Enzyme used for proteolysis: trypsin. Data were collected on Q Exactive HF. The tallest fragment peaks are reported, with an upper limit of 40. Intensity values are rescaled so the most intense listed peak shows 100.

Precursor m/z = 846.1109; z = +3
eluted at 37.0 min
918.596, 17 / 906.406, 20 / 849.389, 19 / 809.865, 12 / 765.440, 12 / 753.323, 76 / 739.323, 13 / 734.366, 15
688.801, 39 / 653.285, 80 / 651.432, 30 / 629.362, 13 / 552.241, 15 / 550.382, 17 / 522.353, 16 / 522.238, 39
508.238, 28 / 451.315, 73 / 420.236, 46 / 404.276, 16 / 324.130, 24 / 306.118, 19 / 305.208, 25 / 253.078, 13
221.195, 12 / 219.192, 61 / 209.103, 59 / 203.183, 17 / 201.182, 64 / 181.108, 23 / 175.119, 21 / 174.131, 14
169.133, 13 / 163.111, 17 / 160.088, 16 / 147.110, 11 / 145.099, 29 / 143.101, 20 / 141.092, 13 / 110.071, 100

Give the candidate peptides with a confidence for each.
{"(itraq8)-N(deam)GQEN(deam)GHFDAEIAPVTVK(itraq8)": 0.98}

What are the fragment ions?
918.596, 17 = y6 / 906.406, 20 = b6 / 849.389, 19 = b5 / 809.865, 12 = b12++ / 765.440, 12 = ? / 753.323, 76 = b11++ / 739.323, 13 = ? / 734.366, 15 = b4
688.801, 39 = b10++ / 653.285, 80 = b9++ / 651.432, 30 = y3 / 629.362, 13 = ? / 552.241, 15 = ? / 550.382, 17 = y2 / 522.353, 16 = ? / 522.238, 39 = b7++
508.238, 28 = ? / 451.315, 73 = y1 / 420.236, 46 = b1 / 404.276, 16 = ? / 324.130, 24 = ? / 306.118, 19 = ? / 305.208, 25 = ? / 253.078, 13 = ?
221.195, 12 = ? / 219.192, 61 = ? / 209.103, 59 = ? / 203.183, 17 = ? / 201.182, 64 = ? / 181.108, 23 = ? / 175.119, 21 = ? / 174.131, 14 = ?
169.133, 13 = ? / 163.111, 17 = ? / 160.088, 16 = ? / 147.110, 11 = ? / 145.099, 29 = ? / 143.101, 20 = ? / 141.092, 13 = ? / 110.071, 100 = imm H

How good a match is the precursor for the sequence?
The deviation from the calculated m/z of 846.1095 is +1.7 ppm.

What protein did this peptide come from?
3-ketoacyl-CoA thiolase, mitochondrial (C7M84_010814, A0A3R7PGB4), residues 194 to 211.

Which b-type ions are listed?
b1, b4, b5, b6, b7, b9, b10, b11 and b12.